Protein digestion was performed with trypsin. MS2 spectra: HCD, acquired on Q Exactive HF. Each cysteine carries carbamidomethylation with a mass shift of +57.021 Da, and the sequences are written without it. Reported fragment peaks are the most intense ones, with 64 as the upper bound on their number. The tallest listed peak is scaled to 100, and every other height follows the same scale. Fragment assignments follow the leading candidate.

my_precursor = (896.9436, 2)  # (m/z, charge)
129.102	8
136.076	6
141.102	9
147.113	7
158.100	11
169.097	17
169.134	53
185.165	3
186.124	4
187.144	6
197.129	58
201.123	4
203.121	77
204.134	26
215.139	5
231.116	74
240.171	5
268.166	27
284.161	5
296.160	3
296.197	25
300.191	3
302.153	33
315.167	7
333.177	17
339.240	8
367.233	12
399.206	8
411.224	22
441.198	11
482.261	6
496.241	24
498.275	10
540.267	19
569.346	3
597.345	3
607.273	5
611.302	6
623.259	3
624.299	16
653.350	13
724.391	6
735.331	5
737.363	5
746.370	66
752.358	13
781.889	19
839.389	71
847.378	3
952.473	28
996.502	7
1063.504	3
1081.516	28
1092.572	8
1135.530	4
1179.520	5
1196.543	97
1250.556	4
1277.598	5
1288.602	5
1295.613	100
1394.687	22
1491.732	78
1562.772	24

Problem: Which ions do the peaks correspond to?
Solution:
147.113 → y1
204.134 → y2
333.177 → y3
496.241 → y4
624.299 → y5
752.358 → y6
839.389 → y7
952.473 → y8
1081.516 → y9
1196.543 → y10
1295.613 → y11
1394.687 → y12
1491.732 → y13
746.370 → y13++
1562.772 → y14
781.889 → y14++
231.116 → b2
302.153 → b3
399.206 → b4
498.275 → b5
597.345 → b6
129.102 → y1-H2O
186.124 → y2-H2O
315.167 → y3-H2O
607.273 → y5-NH3
735.331 → y6-NH3
1063.504 → y9-H2O
1179.520 → y10-NH3
1277.598 → y11-H2O
737.363 → y13-H2O++
203.121 → a2
569.346 → a6
141.102 → int AP-CO
169.097 → int AP
169.134 → int PV-CO
197.129 → int PV
201.123 → int IS
268.166 → int VAP
296.197 → int PVV
367.233 → int VAPV
411.224 → int PVVD
540.267 → int PVVDE
653.350 → int PVVDEI
136.076 → Y immonium

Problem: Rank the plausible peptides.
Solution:
* MVAPVVDEISQQYEGK	0.99

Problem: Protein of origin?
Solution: Thioredoxin (trxA, P52231), residues 37 to 52.